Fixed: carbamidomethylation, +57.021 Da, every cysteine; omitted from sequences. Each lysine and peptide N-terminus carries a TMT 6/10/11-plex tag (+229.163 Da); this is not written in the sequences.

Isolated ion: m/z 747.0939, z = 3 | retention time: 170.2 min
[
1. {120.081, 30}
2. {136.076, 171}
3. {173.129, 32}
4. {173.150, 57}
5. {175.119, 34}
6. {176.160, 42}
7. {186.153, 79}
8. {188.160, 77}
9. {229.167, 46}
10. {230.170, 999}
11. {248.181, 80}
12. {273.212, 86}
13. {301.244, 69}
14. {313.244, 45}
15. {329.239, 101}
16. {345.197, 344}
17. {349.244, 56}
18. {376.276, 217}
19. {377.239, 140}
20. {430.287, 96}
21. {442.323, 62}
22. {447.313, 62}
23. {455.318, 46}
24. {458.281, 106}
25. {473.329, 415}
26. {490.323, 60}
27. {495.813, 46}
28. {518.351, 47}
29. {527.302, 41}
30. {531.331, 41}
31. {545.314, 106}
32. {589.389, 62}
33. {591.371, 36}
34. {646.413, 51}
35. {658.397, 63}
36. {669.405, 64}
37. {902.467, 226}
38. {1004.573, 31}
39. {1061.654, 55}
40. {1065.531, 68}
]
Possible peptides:
1. DISLEDYIACKPK (0.99)
Formula: C92[13C]12H170N19[15N]3O29S
Error: +2.7 ppm
Backbone bonds with an ion: 10 of 12
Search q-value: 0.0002
Neutral mass: 2238.260 Da
Residues whose order the peaks leave open: E5-D6, C10-K11
Identified fragments: cleaved tag = 230.170; y2 = 473.329; b1 = 345.197; b6 = 902.467; y1 = 376.276; Imm-Y = 136.076; b3 = 545.314; b2 = 458.281; a2 = 430.287; b7 = 1065.531; y7++ = 669.405; b4 = 658.397; y5 = 1061.654; y4++ = 495.813; y2-H2O = 455.318; y5++ = 531.331; b3-H2O = 527.302

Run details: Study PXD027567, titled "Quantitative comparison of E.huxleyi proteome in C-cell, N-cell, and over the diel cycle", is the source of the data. Sample source (organism): Emiliania huxleyi. Proteins were proteolysed with trypsin. Acquisition: HCD on Q Exactive HF.